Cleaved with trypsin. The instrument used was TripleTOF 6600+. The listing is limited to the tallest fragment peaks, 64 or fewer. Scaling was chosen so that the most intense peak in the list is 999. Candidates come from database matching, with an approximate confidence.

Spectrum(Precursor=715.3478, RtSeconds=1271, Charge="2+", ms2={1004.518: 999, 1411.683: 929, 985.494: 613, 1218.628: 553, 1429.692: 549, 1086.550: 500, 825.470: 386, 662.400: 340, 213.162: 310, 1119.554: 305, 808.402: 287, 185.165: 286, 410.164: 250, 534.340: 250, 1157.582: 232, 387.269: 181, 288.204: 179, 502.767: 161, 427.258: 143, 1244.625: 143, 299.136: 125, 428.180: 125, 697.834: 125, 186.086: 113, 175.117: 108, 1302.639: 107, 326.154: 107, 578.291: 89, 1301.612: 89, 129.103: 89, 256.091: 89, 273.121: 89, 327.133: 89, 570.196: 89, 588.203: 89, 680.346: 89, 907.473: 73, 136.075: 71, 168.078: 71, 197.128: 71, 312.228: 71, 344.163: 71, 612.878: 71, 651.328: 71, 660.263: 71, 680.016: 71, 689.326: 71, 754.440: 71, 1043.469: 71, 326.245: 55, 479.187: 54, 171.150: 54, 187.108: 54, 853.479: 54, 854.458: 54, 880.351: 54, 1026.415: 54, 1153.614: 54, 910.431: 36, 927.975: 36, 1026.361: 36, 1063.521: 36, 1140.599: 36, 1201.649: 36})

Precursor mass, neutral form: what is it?
Take the m/z, subtract 1.00728, multiply what remains by 2, and you get 1428.681 Da.

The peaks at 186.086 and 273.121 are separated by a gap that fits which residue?
A gap of 87.035 fits serine (S), residue mass 87.032.

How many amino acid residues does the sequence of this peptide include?
Residues: 12.

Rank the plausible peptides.
QGSATC(cam)YQFVLR [high]

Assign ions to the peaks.
y1+ 175.12 | y2+ 288.20 | y3+ 387.27 | y4+ 534.34 | y5+ 662.40 | y6+ 825.47 | y7+ 985.49 | y8+ 1086.55 | y9+ 1157.58 | y10+ 1244.63 | y11+ 1301.61 | y11++ 651.33 | b2+ 186.09 | b3+ 273.12 | b4+ 344.16 | b2-H2O+ 168.08 | b3-NH3+ 256.09 | b4-NH3+ 327.13 | b5-NH3+ 428.18 | b6-NH3+ 588.20 | b9-NH3+ 1026.42 | p+ 1429.69 | Y immonium 136.08
Probably mixed in: LVVDPVMVSTSGAR, 2+, precursor 715.89. Ions: b2+ 213.16 | b3+ 312.23 | b4+ 427.26 | y6+ 578.29 | y8+ 808.40 | y9+ 907.47 | y10+ 1004.52 | y11+ 1119.55